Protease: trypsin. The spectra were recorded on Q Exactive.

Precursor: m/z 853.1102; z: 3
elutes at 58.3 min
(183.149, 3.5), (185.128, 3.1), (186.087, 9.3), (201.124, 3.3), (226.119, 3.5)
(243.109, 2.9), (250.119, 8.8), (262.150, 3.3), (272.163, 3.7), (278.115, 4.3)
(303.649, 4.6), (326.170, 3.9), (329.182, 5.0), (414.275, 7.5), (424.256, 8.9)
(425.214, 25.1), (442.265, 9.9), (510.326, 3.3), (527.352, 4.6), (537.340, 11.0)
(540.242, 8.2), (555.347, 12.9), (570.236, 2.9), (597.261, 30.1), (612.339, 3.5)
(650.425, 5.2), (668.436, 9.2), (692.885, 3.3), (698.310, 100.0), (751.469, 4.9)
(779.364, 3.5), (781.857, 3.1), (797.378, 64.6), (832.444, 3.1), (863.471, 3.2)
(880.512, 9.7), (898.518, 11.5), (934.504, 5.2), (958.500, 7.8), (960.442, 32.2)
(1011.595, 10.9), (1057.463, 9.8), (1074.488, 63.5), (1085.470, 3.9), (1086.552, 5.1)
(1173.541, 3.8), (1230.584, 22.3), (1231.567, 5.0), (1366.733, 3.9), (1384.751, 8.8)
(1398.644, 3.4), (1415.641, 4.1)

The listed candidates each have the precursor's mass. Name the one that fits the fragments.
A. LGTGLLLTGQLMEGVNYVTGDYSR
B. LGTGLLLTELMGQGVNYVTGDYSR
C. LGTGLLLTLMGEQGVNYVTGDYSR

Answer: B
Matching the b and y ions to the spectrum gives 16 for A, 19 for B and 16 for C.

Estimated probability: 99%
Ion assignments:
ion	m/z
GQ internal	186.087
VT internal	201.124
GQG internal	243.109
NY-CO internal	250.119
y2	262.150
b3	272.163
NY internal	278.115
b4	329.182
b5-H2O	424.256
y3	425.214
b5	442.265
a6	527.352
b6-H2O	537.340
y4	540.242
b6	555.347
y5	597.261
b7-H2O	650.425
b7	668.436
y6	698.310
b8-H2O	751.469
y7-H2O	779.364
y7	797.378
b9-H2O	880.512
b9	898.518
y8	960.442
b10	1011.595
y9-NH3	1057.463
y9	1074.488
y10	1173.541
y11	1230.584
b14-H2O	1366.733
b14	1384.751
y13-NH3	1398.644
y13	1415.641